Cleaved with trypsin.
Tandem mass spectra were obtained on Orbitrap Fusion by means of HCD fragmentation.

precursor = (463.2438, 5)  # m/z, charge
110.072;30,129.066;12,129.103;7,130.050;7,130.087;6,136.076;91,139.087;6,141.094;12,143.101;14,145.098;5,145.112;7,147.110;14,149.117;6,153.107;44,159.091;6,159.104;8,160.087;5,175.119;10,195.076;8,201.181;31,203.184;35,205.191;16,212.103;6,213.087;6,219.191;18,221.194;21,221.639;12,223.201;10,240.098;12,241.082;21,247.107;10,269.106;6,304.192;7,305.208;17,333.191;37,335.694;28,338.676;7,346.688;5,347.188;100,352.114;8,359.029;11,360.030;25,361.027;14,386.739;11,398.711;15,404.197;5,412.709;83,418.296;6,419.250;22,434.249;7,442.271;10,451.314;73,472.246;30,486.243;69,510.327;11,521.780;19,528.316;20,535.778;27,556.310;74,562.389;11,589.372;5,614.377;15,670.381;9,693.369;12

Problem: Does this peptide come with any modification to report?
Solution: Yes, modified as follows: an iTRAQ 8-plex tag on the N-terminus and an iTRAQ 8-plex tag on K13.

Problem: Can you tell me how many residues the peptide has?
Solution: Residue count: 13.

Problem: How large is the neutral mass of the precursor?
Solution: Mass (neutral) 2311.183 Da, computed as (m/z − 1.00728) × 5.

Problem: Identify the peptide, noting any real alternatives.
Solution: [iTRAQ8plex]-NHHMFVLEQEEYK[iTRAQ8plex] (0.99)

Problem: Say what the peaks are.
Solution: imm. H at 110.07, imm. Y at 136.08, int. HM at 269.11, cleaved tag at 305.21, b3-NH3++ at 338.68, b3++ at 347.19, b4-NH3++ at 404.20, b4++ at 412.71, b1 at 419.25, y1 at 451.31, b5++ at 486.24, a2 at 528.32, b6++ at 535.78, b2 at 556.31, y2 at 614.38, b3 at 693.37